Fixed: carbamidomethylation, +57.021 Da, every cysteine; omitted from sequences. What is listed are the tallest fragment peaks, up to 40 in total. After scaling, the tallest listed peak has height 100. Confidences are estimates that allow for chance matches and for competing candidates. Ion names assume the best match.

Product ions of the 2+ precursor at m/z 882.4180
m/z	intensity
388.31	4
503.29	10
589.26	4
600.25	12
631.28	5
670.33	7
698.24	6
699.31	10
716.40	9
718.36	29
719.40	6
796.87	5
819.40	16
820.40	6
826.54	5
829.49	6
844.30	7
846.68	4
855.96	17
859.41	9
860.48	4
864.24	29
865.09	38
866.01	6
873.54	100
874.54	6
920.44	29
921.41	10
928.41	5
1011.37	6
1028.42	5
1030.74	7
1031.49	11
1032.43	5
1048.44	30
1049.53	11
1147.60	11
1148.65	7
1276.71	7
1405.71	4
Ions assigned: y3 +LQK (388.31), y4 +D (503.29), y5 +Q (631.28), y6 +S (718.36), y7 +T (819.40), y8 +T (920.44), y9 +Q (1048.44), y10 +V (1147.60), y11 +E (1276.71), y12 +E (1405.71), b6 (716.40), b7 +Q (844.30), y9-17 (1031.49), b5-17 (600.25), b6-18 (698.24), b6-17 (699.31), b8-17 (928.41), b9-18 (1028.42), a5 (589.26), p-18^2 (873.54), y6 M+1 (719.40), y7 M+1 (820.40), y8 M+1 (921.41), y9-17 M+1 (1032.43), y9 M+1 (1049.53), y10 M+1 (1148.65)
Shortlist:
#1 QTEEEVQTTSQDLQK	almost certain, 99%
Modified residues: none
Formula: C71H118N20O32
Monoisotopic mass: 1762.8221 Da
Intensity explained: 71%
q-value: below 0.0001

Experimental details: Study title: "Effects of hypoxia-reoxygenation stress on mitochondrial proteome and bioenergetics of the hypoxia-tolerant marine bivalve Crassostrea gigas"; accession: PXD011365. Source species: Magallana gigas. Digest: trypsin. Fragments were measured at unit resolution, so match them within 0.5 m/z.